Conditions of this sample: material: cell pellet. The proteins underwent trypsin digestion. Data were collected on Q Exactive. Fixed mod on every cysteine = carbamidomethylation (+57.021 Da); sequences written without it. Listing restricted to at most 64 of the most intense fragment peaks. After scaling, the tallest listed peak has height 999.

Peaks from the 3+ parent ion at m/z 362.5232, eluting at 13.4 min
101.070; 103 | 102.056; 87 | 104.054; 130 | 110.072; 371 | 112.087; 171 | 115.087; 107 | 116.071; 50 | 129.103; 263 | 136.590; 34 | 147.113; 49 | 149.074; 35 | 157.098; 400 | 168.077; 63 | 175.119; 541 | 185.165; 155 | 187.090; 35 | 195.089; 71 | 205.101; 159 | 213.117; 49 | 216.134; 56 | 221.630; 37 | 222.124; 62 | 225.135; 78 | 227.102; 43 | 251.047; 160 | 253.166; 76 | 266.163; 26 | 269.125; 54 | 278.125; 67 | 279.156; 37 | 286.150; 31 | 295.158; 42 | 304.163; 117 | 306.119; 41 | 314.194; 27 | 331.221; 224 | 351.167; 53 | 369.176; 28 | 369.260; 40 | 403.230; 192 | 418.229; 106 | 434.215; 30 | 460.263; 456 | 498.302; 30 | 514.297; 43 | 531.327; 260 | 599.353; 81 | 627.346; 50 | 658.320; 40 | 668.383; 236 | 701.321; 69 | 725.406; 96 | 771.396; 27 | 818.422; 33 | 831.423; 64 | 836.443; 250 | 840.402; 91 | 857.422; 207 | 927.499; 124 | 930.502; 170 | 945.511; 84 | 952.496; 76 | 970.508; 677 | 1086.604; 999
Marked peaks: 101.070 = imm Q | 102.056 = imm E | 104.054 = imm M | 110.072 = imm H | 112.087 = imm R-NH3 | 175.119 = y1 | 205.101 = a2 | 266.163 = y4 2+ | 278.125 = b5 2+ | 286.150 = y2-H2O | 304.163 = y2 | 403.230 = y3 | 418.229 = y7-H2O 2+ | 514.297 = y4-NH3 | 531.327 = y4 | 668.383 = y5 | 725.406 = y6 | 836.443 = y7-NH3
Match: TMQGHKVER
Probability correct: 0.99
Lower-ranked matches: none found
Molecular formula: C44H76N16O14S; Calculated monoisotopic mass: 1084.5448 Da; Error: +2.8 ppm; Backbone bonds with an ion: 6 of 8; Source protein: Isoleucine--tRNA ligase (ileS, A0AAE6ITW3); Residues: 73-81; Neutral mass: 1084.548 Da; Order not fixed by the main ion series: T1-Q3
Probably co-isolated: VIREEERR [z=3] - 331.221 = y2 | 369.260 = b3 | 460.263 = y3 | 498.302 = b4 | 627.346 = b5